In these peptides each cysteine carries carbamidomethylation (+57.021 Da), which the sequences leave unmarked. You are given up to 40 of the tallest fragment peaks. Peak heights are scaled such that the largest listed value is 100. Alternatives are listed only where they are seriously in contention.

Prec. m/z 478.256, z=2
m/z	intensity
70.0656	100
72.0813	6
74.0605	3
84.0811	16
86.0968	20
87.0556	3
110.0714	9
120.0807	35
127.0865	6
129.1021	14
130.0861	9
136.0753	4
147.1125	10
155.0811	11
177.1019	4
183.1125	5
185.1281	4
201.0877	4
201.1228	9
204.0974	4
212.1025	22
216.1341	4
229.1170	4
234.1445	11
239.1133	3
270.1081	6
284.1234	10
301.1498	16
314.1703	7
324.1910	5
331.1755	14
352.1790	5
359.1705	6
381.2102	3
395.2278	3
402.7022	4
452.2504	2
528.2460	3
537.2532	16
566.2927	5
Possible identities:
1. EVLAEIPNA (90%)
Theoretical neutral mass: 954.5022 Da; Explained intensity: 51%; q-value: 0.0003; Source protein: Cytosol non-specific dipeptidase (pepD, D8DT68); Organism: Segatella baroniae
Marked peaks:
m/z 70.0656: Imm-P
m/z 212.1025: int(PN)
m/z 86.0968: Imm-L/I
m/z 301.1498: y3+
m/z 284.1234: y3-NH3+
m/z 201.1228: a2+
m/z 314.1703: int(LAE)
m/z 72.0813: Imm-V
m/z 324.1910: b3-H2O+
m/z 229.1170: b2+
m/z 204.0974: y2+
m/z 201.0877: int(AE)
m/z 185.1281: int(LA)
m/z 395.2278: b4-H2O+
m/z 87.0556: Imm-N

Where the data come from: Species sampled: Segatella baroniae B14. Protein extraction, SDS-PAGE, in-gel tryptic digest, STAGE tips; nano-LC (C18, 110 min gradient) on Q Exactive HF-X, label-free quantification with MaxQuant. Recorded for this sample: strain: B14; material: cells; medium: M2-B. The proteins were cleaved with trypsin. Peptides were fragmented with HCD.